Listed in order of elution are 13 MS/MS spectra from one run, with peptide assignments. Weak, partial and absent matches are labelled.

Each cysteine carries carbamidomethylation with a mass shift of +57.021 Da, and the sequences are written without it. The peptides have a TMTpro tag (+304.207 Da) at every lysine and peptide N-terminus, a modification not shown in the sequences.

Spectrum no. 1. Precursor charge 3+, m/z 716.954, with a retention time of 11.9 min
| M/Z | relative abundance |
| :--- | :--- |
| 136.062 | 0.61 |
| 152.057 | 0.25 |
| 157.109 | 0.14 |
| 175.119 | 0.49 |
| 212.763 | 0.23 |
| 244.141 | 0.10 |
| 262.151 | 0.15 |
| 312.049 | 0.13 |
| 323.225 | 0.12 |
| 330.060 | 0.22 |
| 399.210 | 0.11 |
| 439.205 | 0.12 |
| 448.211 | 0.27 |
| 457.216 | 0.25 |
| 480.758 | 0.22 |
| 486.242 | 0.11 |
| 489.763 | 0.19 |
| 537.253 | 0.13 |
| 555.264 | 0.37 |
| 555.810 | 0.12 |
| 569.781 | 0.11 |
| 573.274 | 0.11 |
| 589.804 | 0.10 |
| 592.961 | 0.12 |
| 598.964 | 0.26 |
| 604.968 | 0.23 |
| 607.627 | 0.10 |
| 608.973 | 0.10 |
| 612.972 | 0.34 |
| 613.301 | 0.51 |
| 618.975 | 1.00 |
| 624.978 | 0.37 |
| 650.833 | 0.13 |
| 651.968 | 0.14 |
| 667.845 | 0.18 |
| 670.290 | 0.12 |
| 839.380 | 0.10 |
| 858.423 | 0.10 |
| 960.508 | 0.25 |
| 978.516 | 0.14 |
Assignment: S(ph)RESVDS(ph)RDS(ph)SHSR [40%] or SRES(ph)VDS(ph)RDS(ph)SHSR [15%] or S(ph)RESVDS(ph)RDSS(ph)HSR [5%]
Explained peaks under the best match: 175.119 y1; 555.264 y5-98; 960.508 b6-98; 480.758 b6-98^2+; 262.151 y2; 157.109 y1-18; 670.290 y6-98; 486.242 y4; 399.210 y3; 244.141 y2-18

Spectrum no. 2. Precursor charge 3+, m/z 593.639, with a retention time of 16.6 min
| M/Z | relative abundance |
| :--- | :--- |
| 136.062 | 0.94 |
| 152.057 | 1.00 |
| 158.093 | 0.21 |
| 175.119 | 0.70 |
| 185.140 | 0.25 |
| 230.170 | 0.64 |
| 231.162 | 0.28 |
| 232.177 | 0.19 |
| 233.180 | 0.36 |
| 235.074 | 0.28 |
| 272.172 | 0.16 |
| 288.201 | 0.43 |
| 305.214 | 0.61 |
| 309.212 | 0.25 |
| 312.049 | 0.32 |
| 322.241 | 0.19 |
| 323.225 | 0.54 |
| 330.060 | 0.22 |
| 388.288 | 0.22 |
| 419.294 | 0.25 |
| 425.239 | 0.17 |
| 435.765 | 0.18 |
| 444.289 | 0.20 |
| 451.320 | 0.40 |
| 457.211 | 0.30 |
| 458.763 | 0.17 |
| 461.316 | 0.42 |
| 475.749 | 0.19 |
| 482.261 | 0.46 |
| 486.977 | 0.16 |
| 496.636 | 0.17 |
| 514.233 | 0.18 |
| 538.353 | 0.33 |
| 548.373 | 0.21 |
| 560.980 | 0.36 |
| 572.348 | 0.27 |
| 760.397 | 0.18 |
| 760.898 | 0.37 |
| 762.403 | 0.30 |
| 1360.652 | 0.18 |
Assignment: RQPEES(ph)ESK at M+1 [40%]
Explained peaks: 305.214 cleaved tag; 461.316 b1; 451.320 y1; 538.353 y2; 231.162 b1^2+; 572.348 b2-17

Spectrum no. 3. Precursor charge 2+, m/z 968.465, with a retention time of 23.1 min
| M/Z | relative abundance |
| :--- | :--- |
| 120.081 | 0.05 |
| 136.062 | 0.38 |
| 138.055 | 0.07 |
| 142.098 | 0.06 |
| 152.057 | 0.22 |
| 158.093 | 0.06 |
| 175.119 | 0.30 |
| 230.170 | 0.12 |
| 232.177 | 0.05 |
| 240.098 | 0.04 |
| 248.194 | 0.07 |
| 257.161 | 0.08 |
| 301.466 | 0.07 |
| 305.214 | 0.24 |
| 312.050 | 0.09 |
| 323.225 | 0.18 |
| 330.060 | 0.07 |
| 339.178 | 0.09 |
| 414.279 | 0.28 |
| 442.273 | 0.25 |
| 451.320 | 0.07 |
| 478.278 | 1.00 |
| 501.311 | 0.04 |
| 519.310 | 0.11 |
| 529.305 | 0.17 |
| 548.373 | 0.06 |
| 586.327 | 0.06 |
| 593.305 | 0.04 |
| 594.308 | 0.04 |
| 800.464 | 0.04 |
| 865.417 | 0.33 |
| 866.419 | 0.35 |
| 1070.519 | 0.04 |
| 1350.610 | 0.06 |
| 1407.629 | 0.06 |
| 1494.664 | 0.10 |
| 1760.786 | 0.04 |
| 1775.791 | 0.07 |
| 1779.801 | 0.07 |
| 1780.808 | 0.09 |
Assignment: HSGPN(deam)SADSANDGFVR [50%] or HSGPNSADSAN(deam)DGFVR [10%] or HSGPNSADSANDGFVR at M+1 [10%]
Explained peaks under the best match: 478.278 y4; 866.419 y8 13C; 865.417 y8; 175.119 y1; 414.279 a1; 442.273 b1; 305.214 cleaved tag; 529.305 b2; 257.161 y2-17; 586.327 b3; 158.093 y1-17; 120.081 immonium F; 501.311 a2; 593.305 y5

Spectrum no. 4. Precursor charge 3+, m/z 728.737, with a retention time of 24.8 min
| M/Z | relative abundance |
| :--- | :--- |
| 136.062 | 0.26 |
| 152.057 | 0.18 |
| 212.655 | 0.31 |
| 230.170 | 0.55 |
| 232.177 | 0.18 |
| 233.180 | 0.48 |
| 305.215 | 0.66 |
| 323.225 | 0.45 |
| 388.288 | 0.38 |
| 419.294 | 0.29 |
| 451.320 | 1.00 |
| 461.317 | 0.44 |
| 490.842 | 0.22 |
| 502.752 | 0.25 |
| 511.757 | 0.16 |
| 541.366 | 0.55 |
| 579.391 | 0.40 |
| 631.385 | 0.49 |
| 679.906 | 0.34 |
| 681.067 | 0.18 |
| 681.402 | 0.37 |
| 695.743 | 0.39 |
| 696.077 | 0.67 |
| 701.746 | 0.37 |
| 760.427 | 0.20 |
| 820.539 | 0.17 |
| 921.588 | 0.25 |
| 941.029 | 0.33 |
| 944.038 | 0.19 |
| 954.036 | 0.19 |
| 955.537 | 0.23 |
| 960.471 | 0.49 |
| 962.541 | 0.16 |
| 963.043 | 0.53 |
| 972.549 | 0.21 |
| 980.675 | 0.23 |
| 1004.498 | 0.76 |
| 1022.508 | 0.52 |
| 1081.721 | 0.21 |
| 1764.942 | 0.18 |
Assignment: RTS(ph)EEDTPKK at M+1 [50%] or RT(ph)SEEDTPKK at M+1 [15%]
Explained peaks under the best match: 451.320 y1; 1004.498 b6-98; 696.077 prec-98^3+ 13C; 305.215 cleaved tag; 541.366 y4^2+; 631.385 b3-98; 461.317 b1; 695.743 prec-98^3+; 502.752 b6-98^2+; 980.675 y3; 490.842 y3^2+; 1081.721 y4; 760.427 b4-98

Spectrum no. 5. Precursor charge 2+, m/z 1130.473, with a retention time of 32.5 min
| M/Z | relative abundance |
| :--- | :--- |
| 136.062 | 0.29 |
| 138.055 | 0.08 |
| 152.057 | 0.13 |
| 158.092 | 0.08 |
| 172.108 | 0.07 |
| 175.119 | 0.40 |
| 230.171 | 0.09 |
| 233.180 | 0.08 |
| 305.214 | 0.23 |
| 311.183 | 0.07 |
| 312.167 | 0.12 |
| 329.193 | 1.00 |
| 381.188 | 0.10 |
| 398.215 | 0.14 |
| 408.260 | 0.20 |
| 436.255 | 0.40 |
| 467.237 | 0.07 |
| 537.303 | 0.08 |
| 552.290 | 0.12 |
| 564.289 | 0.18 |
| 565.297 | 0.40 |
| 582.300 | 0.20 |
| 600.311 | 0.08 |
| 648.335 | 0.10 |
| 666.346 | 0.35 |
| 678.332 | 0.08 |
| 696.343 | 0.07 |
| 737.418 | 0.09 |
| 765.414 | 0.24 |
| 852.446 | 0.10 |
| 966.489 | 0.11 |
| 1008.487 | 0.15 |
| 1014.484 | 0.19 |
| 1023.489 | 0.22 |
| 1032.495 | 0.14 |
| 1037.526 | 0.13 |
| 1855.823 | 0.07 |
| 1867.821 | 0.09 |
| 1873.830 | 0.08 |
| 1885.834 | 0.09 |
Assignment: METVSNASS(ph)SSNPSS(ph)PGR at M+1 [30%] or METVSNAS(ph)SSSNPSS(ph)PGR at M+1 [25%] or METVSNASSSS(ph)NPSS(ph)PGR at M+1 [25%] or METVSNASSS(ph)SNPSS(ph)PGR at M+1 [15%]
Explained peaks under the best match: 329.193 y3; 436.255 b1; 175.119 y1; 565.297 b2; 666.346 b3; 765.414 b4; 305.214 cleaved tag; 582.300 y6-98; 408.260 a1; 398.215 y4-98; 1037.526 b7; 312.167 y3-17; 966.489 b6; 648.335 b3-18; 852.446 b5; 737.418 a4; 158.092 y1-17; 537.303 a2; 696.343 y7-98; 311.183 y3-18

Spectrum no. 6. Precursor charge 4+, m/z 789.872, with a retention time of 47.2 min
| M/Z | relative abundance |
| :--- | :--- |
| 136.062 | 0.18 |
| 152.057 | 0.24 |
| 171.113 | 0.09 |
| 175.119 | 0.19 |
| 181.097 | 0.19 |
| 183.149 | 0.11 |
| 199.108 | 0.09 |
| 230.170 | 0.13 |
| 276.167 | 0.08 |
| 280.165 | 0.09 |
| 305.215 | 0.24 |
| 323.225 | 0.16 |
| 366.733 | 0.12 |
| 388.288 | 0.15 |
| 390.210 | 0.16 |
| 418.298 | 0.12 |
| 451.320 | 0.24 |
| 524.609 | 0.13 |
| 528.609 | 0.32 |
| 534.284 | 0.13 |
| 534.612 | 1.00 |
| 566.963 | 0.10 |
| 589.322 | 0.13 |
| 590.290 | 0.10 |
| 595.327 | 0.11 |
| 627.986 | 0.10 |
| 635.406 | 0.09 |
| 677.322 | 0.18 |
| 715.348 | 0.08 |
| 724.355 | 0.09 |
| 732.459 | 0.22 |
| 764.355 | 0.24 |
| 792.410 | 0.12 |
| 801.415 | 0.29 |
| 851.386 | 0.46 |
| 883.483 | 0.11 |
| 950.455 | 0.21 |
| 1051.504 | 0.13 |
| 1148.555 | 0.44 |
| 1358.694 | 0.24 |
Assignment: LREQGTESRSS(ph)T(ph)PLPTVSSSAENTR at M+2 [15%] or LREQGTESRS(ph)ST(ph)PLPTVSSSAENTR at M+2 [15%] or LREQGTES(ph)RSST(ph)PLPTVSSSAENTR at M+2 [15%] or LREQGT(ph)ESRSST(ph)PLPTVSSSAENTR at M+2 [10%]
Explained peaks under the best match: 851.386 y8; 1148.555 y11; 1358.694 y13; 305.215 cleaved tag; 764.355 y7; 950.455 y9; 175.119 y1; 677.322 y6; 390.210 y3; 1051.504 y10; 418.298 b1; 590.290 y5; 276.167 y2

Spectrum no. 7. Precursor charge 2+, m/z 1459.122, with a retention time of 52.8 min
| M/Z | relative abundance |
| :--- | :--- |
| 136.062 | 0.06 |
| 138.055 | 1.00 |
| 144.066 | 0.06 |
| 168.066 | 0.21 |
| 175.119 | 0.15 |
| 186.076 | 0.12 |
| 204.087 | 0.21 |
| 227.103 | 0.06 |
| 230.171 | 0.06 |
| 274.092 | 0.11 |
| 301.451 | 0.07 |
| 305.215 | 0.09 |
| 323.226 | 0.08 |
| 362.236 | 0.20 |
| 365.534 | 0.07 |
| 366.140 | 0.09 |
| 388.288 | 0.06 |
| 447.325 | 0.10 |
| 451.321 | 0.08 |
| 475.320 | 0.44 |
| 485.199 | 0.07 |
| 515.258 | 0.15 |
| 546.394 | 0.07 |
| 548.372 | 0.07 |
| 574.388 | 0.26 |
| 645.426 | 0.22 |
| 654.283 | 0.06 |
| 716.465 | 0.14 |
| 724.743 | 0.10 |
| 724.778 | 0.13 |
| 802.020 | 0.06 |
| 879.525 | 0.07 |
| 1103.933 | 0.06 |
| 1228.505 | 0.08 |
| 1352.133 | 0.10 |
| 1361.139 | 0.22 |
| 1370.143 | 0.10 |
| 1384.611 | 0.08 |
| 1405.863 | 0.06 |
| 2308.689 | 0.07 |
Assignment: GLVAAYS(ph)GESDS(ph)EEEQERGGPER at M+1 [60%] or GLVAAYSGES(ph)DS(ph)EEEQERGGPER at M+1 [20%] or GLVAAYS(ph)GES(ph)DSEEEQERGGPER at M+1 [10%]
Explained peaks under the best match: 475.320 b2; 574.388 b3; 645.426 b4; 362.236 b1; 175.119 y1; 515.258 y5; 716.465 b5; 447.325 a2; 305.215 cleaved tag; 1384.611 y12-98; 879.525 b6; 546.394 a3

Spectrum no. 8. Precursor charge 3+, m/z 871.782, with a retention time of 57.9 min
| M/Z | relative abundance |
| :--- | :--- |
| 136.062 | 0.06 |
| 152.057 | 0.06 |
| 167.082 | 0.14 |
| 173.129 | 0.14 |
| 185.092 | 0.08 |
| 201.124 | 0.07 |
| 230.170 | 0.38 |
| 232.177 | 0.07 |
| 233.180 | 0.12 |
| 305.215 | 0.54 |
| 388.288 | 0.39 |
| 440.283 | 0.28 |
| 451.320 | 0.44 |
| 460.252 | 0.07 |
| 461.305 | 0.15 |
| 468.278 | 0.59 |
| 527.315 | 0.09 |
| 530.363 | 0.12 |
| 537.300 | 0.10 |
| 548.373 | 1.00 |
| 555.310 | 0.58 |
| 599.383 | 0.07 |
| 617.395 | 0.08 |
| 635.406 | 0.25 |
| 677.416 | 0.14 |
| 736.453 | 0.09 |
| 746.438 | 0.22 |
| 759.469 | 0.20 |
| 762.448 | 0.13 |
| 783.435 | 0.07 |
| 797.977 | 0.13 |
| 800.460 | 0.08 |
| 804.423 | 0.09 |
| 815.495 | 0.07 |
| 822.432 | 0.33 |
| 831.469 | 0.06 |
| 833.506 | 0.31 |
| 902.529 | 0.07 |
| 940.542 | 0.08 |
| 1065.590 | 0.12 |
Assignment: YSPTS(ph)PKYS(ph)PTSPK at M+1 [85%] or YSPT(ph)SPKYS(ph)PTSPK at M+1 [10%]
Explained peaks under the best match: 548.373 y2; 468.278 b1; 555.310 b2; 305.215 cleaved tag; 451.320 y1; 822.432 b5-98; 833.506 y5; 440.283 a1; 635.406 y3; 167.082 internal SP-18; 797.977 y9-98^2+; 530.363 y2-18; 1065.590 y7-98; 537.300 b2-18; 527.315 a2; 736.453 y4; 185.092 internal SP; 617.395 y3-18; 815.495 y5-18; 902.529 y6-98

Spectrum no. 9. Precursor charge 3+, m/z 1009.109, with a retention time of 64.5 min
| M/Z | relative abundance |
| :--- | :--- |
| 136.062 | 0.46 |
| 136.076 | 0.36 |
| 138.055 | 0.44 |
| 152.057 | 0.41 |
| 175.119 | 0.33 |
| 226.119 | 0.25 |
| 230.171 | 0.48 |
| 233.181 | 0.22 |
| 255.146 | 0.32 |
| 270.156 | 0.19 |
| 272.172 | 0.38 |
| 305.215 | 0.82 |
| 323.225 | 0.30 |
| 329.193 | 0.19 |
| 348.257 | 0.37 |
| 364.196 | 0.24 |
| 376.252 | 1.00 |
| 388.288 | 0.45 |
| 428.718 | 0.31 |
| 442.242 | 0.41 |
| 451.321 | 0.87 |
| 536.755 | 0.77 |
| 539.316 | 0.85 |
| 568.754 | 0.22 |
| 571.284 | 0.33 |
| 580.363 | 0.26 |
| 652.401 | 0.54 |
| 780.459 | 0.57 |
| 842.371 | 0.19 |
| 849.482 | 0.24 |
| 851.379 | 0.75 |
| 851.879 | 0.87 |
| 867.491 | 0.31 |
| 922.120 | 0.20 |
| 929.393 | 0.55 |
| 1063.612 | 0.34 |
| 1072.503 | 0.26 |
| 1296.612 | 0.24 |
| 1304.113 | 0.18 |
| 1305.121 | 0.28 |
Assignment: AYLQSIT(ph)PQGYS(ph)DSEERESM(ox)PR at M+1 [50%] or AYLQSIT(ph)PQGY(ph)SDSEERESM(ox)PR at M+1 [25%]
Explained peaks under the best match: 376.252 b1; 539.316 b2; 305.215 cleaved tag; 536.755 y9-64^2+; 780.459 b4; 652.401 b3; 442.242 y4-64; 272.172 y2; 348.257 a1; 136.076 immonium Y; 1063.612 b7-98; 571.284 y5-64; 175.119 y1; 255.146 y2-17; 867.491 b5; 1072.503 y9-64; 849.482 b5-18; 568.754 y9^2+

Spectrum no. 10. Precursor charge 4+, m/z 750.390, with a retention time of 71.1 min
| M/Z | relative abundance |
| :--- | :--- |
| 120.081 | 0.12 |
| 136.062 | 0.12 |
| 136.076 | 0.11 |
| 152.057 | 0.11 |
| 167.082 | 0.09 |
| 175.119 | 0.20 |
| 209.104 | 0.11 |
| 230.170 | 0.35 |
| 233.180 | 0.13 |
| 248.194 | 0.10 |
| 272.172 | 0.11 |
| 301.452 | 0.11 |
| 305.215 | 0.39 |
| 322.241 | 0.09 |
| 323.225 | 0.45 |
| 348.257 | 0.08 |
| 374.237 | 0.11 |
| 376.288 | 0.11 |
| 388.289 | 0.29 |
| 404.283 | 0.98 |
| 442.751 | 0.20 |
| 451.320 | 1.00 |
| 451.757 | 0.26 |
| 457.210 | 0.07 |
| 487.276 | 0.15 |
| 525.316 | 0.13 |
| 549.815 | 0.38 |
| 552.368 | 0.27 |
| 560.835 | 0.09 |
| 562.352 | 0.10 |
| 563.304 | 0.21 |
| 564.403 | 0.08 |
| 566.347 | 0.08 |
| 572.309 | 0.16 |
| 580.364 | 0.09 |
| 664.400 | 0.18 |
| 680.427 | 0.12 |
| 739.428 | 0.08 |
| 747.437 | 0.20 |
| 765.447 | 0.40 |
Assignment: VPYTHAS(ph)TLSEELSPPSHQTK at M+1 [45%] or VPYTHAST(ph)LSEELSPPSHQTK at M+1 [35%] or VPYTHASTLSEELS(ph)PPSHQTK at M+1 [15%]
Explained peaks under the best match: 451.320 y1; 404.283 b1; 765.447 b4; 305.215 cleaved tag; 549.815 y7^2+; 552.368 y2; 451.757 b5^2+; 442.751 b5-18^2+; 747.437 b4-18; 664.400 b3; 572.309 b8-98^2+; 487.276 b6^2+; 680.427 y3; 209.104 internal HA; 376.288 a1; 136.076 immonium Y

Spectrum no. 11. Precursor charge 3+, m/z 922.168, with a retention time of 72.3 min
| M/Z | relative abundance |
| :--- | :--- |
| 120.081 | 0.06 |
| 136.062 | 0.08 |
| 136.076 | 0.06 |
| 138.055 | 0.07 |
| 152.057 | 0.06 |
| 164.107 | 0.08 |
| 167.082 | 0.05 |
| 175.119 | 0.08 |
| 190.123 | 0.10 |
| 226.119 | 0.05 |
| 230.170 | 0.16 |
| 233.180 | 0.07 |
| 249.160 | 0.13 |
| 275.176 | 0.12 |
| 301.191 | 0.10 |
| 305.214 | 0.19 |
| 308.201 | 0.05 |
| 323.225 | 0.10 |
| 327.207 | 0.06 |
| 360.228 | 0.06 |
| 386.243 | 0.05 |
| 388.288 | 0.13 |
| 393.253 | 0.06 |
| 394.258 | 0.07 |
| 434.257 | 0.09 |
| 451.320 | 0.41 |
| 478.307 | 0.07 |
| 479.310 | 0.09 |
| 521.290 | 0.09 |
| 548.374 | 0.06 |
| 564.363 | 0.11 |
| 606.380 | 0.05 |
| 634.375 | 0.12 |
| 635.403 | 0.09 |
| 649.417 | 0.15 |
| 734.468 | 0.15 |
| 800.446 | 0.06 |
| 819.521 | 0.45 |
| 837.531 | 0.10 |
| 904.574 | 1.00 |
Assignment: ESLPSLPQS(ph)PM(ox)KEPSK at M+1 [20%] or ESLPS(ph)LPQSPM(ox)KEPSK at M+1 [20%]
Explained peaks under the best match: 451.320 y1; 305.214 cleaved tag; 634.375 b3; 635.403 y3; 521.290 b2; 434.257 b1; 800.446 b5-18; 606.380 a3

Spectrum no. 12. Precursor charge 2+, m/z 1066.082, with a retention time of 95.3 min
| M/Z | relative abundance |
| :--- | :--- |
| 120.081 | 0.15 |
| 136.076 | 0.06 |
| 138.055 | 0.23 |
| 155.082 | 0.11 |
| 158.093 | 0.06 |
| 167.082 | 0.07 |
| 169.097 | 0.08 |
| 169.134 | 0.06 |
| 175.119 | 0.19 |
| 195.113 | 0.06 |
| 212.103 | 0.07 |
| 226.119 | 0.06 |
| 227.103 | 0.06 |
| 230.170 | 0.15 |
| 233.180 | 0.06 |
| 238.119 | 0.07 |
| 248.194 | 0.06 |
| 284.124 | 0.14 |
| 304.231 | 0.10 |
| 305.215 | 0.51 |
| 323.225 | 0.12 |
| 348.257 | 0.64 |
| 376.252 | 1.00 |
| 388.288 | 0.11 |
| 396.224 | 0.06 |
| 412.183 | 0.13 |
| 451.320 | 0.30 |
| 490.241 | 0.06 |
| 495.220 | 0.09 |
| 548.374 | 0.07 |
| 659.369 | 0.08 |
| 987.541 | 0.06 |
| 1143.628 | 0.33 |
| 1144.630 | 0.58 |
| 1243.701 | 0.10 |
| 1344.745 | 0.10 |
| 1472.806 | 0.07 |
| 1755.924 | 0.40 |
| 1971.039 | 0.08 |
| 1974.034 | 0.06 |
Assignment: APGEQTVPALNLQ(deam)NAFR [45%] or APGEQTVPALN(deam)LQNAFR [15%] or APGEQTVPALNLQN(deam)AFR [5%]
Explained peaks under the best match: 376.252 b1; 348.257 a1; 1144.630 y10; 1755.924 y16; 175.119 y1; 120.081 immonium F; 155.082 internal PG; 1344.745 y12; 1243.701 y11; 659.369 b4; 169.097 internal PA; 1472.806 y13; 987.541 b7; 158.093 y1-17; 490.241 y4-17

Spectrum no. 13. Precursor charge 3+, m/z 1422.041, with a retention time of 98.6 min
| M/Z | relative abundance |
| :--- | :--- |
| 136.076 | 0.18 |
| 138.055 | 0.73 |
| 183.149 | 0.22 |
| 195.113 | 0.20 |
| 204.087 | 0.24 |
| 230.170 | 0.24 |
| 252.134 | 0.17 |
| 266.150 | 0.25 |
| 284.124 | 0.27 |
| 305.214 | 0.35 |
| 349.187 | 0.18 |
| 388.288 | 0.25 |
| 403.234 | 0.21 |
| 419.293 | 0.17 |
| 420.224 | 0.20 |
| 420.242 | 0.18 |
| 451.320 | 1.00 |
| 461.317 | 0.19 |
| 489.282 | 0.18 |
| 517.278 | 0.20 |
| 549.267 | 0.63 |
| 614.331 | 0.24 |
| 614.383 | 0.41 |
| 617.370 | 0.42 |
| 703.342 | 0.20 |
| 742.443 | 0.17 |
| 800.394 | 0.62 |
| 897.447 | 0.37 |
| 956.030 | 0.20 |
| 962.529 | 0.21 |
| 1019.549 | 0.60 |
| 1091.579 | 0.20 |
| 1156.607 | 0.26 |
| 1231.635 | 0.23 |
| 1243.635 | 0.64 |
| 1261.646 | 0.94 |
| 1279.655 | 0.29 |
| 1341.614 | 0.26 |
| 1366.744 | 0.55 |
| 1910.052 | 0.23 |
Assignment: RSS(ph)SSSAAAST(ph)PPPGPPAPADPLGYLPLHGGYQYK at M+1 [25%] or RSS(ph)SSSAAAS(ph)TPPPGPPAPADPLGYLPLHGGYQYK at M+1 [10%] or RSSSSS(ph)AAAST(ph)PPPGPPAPADPLGYLPLHGGYQYK at M+1 [10%] or RS(ph)SSSSAAAST(ph)PPPGPPAPADPLGYLPLHGGYQYK at M+1 [10%]
Explained peaks under the best match: 451.320 y1; 549.267 internal PPAPAD; 1019.549 y6; 1366.744 y9; 617.370 b3-98; 614.383 y2; 305.214 cleaved tag; 284.124 internal PAD; 1156.607 y7; 266.150 internal PPA; 1910.052 y14; 962.529 y5; 420.224 internal PGPPA; 517.278 internal PPGPPA; 1091.579 b9-98; 461.317 b1; 136.076 immonium Y; 349.187 internal PPPG; 252.134 internal PPG; 742.443 y3

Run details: Sample species: Mus musculus. Recorded for this sample: run type: fraction series; material: leukemia cells from xenograft; health: CRLF2-rearranged Ph-like B-cell acute lymphoblastic leukemia; treatment: ruxolitinib in vivo; extract: TiO2 phosphopeptide enrichment; mixed channels: ruxolitinib 0, 3, 7, 28, 56 days in two xenograft models; fraction: 12. The digesting enzyme was trypsin. Instrument: Q Exactive HF (fragmentation by HCD).